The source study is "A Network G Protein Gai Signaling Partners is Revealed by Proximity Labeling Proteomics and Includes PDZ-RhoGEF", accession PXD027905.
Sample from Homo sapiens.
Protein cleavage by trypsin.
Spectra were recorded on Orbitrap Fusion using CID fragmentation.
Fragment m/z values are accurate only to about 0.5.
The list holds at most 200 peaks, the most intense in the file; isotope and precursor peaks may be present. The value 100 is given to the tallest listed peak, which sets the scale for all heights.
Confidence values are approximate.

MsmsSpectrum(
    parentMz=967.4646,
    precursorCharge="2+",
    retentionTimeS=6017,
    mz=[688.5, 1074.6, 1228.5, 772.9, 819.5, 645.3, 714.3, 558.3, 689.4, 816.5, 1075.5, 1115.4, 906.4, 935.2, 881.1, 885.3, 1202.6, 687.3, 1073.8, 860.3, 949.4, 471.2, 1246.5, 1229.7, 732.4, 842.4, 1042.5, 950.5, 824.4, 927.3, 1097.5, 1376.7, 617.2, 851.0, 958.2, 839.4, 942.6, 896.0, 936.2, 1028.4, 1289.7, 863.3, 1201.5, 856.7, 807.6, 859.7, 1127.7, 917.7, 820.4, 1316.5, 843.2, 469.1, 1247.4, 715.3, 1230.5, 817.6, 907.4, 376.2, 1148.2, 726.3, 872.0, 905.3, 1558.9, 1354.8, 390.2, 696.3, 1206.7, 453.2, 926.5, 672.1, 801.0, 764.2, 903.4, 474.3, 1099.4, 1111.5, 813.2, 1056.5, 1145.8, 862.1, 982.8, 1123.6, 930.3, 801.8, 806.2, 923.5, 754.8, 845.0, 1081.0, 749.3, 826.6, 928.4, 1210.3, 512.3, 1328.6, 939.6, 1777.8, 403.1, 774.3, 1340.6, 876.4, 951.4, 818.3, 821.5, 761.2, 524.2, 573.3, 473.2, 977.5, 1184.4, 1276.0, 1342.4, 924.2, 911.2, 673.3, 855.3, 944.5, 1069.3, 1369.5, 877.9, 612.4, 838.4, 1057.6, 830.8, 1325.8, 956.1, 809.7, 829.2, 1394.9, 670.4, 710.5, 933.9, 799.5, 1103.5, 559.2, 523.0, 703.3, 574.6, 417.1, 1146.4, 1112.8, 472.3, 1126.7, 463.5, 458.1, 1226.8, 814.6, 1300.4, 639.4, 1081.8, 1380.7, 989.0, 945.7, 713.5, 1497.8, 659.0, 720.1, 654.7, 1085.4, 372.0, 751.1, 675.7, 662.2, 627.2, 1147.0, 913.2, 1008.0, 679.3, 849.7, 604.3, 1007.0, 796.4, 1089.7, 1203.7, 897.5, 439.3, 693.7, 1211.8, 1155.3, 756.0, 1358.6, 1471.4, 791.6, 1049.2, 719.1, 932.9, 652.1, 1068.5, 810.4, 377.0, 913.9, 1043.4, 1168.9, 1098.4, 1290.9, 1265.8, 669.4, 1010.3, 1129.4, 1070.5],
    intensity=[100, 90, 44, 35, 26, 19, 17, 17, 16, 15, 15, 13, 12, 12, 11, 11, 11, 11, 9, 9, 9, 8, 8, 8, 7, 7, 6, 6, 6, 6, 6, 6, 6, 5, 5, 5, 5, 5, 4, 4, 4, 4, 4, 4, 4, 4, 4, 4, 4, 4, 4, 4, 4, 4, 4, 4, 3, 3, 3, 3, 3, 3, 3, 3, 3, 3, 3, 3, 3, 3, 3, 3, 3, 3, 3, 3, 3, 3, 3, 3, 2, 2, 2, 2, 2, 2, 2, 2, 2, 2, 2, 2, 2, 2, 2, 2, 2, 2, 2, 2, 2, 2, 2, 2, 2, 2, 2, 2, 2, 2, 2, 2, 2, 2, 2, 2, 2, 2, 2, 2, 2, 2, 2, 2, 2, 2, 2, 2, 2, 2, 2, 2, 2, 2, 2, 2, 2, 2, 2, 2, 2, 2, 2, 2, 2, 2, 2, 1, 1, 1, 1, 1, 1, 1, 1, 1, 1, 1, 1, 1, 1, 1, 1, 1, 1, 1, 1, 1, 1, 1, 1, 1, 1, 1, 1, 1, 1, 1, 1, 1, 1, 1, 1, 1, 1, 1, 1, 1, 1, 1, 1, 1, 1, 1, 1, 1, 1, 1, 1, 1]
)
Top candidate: (ac)-MESPASSQPASMPQSK(tmt) - 0.99
Modified residues: acetylation on the N-terminus and a TMT 6/10/11-plex tag on K16
Precursor mass error: +1.2 ppm
Protein: Dual specificity mitogen-activated protein kinase kinase 3 (MAP2K3, P46734)
Position in protein: 1-16
Order not fixed by the main ion series: P4-A5, P9-A10, P13-S15
Ion assignments: 376.2: y_1 | 688.5: y_4 | 819.5: y_5 | 906.4: y_6 | 1074.6: y_8 | 1202.6: y_9 | 1289.7: y_10 | 1376.7: y_11 | 772.9: y_13 2+ | 816.5: y_14 2+ | 881.1: y_15 2+ | 390.2: b_3 | 558.3: b_5 | 645.3: b_6 | 732.4: b_7 | 860.3: b_8 | 1028.4: b_10 | 1115.4: b_11 | 1246.5: b_12 | 1056.5: y_8-H2O | 714.3: b_7-H2O | 842.4: b_8-H2O | 1097.5: b_11-H2O | 1228.5: b_12-H2O | 617.2: a_6 | 377.0: y_1 iso1 | 559.2: b_5 iso1 | 689.4: y_4 iso1 | 715.3: b_7-H2O iso1 | 820.4: y_5 iso1 | 843.2: b_8-H2O iso1 | 907.4: y_6 iso1 | 1075.5: y_8 iso1 | 1203.7: y_9 iso1 | 1247.4: b_12 iso1 | 1290.9: y_10 iso1